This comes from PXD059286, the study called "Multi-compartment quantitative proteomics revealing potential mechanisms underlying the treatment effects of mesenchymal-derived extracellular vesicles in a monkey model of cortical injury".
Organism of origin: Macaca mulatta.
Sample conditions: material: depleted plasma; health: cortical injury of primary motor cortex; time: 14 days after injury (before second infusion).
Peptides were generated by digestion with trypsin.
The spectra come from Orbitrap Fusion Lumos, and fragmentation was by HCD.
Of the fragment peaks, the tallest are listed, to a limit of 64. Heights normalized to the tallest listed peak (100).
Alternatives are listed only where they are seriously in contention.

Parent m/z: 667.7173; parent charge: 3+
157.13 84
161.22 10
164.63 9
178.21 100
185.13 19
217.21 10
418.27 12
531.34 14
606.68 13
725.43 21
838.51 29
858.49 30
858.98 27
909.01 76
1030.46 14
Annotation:
418.27,y4
531.34,y5 +L
725.43,y7 +GH
838.51,y8 +L
858.49,y16^2
909.01,y17^2 +T
185.13,b2 +AI
157.13,a2
Best candidate: AITGTYDLKTVLGHLGITK
Confidence: fairly confident
Modified residues: none | Chemical formula: C91H153N23O27 | Backbone bonds with an ion: 6 of 18